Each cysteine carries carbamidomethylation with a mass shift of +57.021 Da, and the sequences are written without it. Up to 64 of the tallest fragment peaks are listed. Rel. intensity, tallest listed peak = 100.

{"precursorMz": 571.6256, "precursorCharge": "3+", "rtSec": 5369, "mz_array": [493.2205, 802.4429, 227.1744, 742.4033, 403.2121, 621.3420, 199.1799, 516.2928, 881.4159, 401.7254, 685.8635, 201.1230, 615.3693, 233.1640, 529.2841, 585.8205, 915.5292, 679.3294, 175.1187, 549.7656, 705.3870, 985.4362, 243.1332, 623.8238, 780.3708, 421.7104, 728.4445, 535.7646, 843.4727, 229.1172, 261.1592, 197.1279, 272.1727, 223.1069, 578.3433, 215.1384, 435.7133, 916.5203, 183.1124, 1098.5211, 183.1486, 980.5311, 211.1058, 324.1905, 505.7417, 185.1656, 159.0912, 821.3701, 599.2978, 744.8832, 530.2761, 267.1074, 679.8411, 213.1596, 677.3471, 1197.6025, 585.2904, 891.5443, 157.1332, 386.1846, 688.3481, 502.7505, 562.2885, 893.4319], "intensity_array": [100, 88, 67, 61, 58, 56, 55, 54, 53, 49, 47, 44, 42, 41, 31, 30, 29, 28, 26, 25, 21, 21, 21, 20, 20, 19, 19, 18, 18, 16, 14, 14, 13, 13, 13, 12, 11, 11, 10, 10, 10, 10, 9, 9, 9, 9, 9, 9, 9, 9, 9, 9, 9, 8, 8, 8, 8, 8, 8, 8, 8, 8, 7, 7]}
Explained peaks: 175.1187 -> y1 +R, 403.2121 -> y3 +PM, 516.2928 -> y4 +L, 615.3693 -> y5 +V, 728.4445 -> y6 +L, 843.4727 -> y7 +D, 980.5311 -> y8 +H, 623.8238 -> y10(2+) +HE, 688.3481 -> y11(2+) +E, 744.8832 -> y12(2+) +L, 435.7133 -> b7(2+), 985.4362 -> b8 +D, 493.2205 -> b8(2+), 1098.5211 -> b9 +L, 549.7656 -> b9(2+), 1197.6025 -> b10 +V, 599.2978 -> b10(2+), 386.1846 -> y3-NH3, 679.3294 -> y11-H2O(2+), 197.1279 -> a2
ID: [Gln->pyro-Glu]-QILEHEHDLVLPMR 0.99
Modified residues: cyclisation to pyroglutamate on the N-terminus
Elemental formula: C76H121N21O22S
Calculated mass: 1711.8716 Da
Precursor mass error: -9.7 ppm
Cleavages seen: 10 of 13
Observed mass: 1711.855 Da
Order not fixed by the main ion series: Q1-I2, H5-E6, P12-M13

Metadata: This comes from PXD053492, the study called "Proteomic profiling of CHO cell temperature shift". Sample from Cricetulus griseus. The peptides come from proteins digested with trypsin. Instrument and fragmentation method: Orbitrap Eclipse, HCD.